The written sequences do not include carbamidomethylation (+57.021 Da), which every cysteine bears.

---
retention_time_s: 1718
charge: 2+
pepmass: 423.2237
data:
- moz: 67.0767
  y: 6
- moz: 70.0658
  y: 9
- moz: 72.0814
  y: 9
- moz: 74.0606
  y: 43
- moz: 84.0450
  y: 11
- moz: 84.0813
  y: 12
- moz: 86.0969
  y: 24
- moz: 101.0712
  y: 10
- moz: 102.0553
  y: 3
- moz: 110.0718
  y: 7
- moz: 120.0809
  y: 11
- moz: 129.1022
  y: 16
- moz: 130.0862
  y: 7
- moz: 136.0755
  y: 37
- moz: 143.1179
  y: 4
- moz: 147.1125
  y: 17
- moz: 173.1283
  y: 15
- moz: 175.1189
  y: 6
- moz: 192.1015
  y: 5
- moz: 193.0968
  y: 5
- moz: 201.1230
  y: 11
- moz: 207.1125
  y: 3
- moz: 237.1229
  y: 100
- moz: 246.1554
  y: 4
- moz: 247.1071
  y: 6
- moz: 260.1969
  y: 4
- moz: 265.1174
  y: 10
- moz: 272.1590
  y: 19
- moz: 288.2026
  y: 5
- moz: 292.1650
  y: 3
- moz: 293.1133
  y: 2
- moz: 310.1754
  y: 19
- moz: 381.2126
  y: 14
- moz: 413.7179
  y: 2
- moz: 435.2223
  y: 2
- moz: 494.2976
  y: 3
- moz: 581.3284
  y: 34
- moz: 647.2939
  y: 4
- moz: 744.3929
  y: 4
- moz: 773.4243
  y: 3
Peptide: TYSLAYK - 0.99
PTMs: none
Molecular formula: C40H60N8O12
Monoisotopic mass: 844.4331 Da
Error: -0.3 ppm
Intensity explained: 78%
Backbone bonds with an ion: 6 of 6
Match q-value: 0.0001
Peaks accounted for: a_2 (237.1229) | a_1 (74.0606) | immonium Y (136.0755) | y_5 (581.3284) | immonium L/I (86.0969) | y_2 (310.1754) | int(SLA) (272.1590) | y_1 (147.1125) | y_1-H2O (129.1022) | int(SL-CO) (173.1283) | y_3 (381.2126) | immonium K-NH3 (84.0813) | int(SL) (201.1230) | b_2 (265.1174) | y_1-NH3 (130.0862) | b_2-H2O (247.1071) | y_6 (744.3929) | y_4 (494.2976) | y_2-H2O (292.1650) | int(YSLA) (435.2223)

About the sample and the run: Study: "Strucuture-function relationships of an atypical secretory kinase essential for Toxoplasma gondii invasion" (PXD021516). Sample source (organism): Toxoplasma gondii GT1. Cleaved with trypsin. The instrument in this experiment was Q Exactive Plus.